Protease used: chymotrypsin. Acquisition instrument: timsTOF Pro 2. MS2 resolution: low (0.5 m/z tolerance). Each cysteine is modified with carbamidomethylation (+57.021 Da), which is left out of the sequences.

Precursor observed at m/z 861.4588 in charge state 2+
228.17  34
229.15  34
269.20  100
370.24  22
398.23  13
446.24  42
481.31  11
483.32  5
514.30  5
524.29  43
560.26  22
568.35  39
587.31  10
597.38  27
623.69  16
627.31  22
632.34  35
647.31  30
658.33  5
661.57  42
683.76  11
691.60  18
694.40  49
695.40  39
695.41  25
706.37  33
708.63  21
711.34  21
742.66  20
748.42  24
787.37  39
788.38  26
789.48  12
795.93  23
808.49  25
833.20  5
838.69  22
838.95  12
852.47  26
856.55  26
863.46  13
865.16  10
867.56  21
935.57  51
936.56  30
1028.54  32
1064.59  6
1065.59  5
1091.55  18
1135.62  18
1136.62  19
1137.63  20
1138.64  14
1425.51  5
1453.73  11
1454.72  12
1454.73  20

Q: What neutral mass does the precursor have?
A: 1720.903 Da; that is (m/z − 1.00728) times 2.

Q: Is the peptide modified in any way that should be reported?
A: Modifications to report: none.

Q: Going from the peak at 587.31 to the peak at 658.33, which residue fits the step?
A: A gap of 71.02 fits alanine (A), residue mass 71.04.

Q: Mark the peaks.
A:
y2 269.20
y8 935.57
y6 694.40
a5 446.24
b8 787.37
y10^2+ 568.35
b3 228.17
b10 1028.54
y8 M+1 936.56
y5 597.38
b8 M+1 788.38
precursor-H2O^2+ 852.47
y3 370.24
y10 1135.62
b14 M+1 1454.72
b14 1453.73
b6 587.31
y9 1064.59
b7 658.33
y4 483.32
y15^2+ 833.20
y9 M+1 1065.59

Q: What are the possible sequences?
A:
1. GGLDMLAEKLPNLTHL (90%)

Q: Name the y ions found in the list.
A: y2, y3, y4, y5, y6, y8, y9, y10 and y15.

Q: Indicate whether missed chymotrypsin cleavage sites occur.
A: After L3, L6 and L13; 3 in total.

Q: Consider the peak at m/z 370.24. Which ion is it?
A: The annotation at m/z 370.24 is y3, which stands for the last 3 residues (THL), charge 1+.